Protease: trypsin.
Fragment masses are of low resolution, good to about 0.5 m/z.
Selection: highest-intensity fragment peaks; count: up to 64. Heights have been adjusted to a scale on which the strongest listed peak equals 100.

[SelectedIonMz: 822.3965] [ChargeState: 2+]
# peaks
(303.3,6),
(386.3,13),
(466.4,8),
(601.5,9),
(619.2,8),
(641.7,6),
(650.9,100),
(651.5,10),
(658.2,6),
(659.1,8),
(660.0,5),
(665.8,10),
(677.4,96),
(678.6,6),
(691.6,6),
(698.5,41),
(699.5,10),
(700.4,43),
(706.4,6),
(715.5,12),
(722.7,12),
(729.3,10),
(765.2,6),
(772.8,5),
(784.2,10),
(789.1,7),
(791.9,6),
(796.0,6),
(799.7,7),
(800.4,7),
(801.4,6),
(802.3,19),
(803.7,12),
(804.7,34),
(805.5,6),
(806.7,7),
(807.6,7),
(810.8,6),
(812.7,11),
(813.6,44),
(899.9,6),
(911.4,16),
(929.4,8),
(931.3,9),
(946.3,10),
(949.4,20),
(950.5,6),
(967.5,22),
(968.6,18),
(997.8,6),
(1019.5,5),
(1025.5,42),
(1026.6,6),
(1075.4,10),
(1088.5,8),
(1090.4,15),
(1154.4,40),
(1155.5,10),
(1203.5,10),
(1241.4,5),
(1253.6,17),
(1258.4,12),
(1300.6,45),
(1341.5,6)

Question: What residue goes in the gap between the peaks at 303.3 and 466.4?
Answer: Gap: 163.1 | Match: tyrosine (Y) | Residue mass: 163.1

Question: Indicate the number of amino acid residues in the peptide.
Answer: A total of 15 residues.

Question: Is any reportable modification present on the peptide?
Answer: Nope.

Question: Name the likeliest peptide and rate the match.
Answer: SVGFVEGGSFPNYQR
Match probability: 0.99

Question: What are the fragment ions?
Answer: y2 (303.3); y3 (466.4); b6-H2O (601.5); b6 (619.2); y5 (677.4); y5 13C (678.6); y13++ (729.3); precursor-H2O++ (813.6); y7 (911.4); b10-H2O (949.4); b10 (967.5); y9 (1025.5); y9 13C (1026.6); y10 (1154.4); y10 13C (1155.5); y11 (1253.6); b13 (1341.5)

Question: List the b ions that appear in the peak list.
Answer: b6, b10 and b13.

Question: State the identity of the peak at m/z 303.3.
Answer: Identity of m/z 303.3: y2 - the last 2 residues (QR), charge 1+.